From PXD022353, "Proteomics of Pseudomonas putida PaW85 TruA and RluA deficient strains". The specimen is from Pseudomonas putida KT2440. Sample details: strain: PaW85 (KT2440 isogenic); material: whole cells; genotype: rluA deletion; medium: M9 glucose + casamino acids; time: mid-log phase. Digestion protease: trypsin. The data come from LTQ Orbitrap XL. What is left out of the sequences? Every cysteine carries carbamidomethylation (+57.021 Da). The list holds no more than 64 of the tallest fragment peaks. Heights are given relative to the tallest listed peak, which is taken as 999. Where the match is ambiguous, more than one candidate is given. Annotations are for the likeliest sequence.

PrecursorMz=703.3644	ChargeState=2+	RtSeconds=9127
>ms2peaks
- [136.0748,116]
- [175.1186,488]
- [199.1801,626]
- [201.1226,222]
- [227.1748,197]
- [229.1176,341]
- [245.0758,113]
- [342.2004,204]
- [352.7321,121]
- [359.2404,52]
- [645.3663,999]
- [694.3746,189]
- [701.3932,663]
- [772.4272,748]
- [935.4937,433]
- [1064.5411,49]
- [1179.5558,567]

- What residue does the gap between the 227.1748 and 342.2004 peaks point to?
  Measured gap 115.0256 versus residue mass 115.0269: a match to aspartate (D).

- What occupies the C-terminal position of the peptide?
  R (arginine).

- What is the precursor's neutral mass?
  From (m/z − 1.00728) × 2 we get 1404.714 Da.

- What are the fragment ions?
  772.43: y8+
701.39: y7+
199.18: a2+
1179.56: y11+
175.12: y1+
935.49: y9+
229.12: LD internal
201.12: LD-CO internal
342.20: b3+
227.17: b2+
694.37: precursor-H2O++
136.07: imm Y
245.08: DE internal
359.24: y3+
1064.54: y10+

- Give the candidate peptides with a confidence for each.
  LLDEYAGAVDLAR - 90%

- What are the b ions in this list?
  b2 and b3.

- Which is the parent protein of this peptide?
  DNA repair protein RecN (recN, Q88DU0), residues 145 to 157.

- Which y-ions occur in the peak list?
  y1, y3, y7, y8, y9, y10 and y11.

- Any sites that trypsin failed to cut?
  There are none.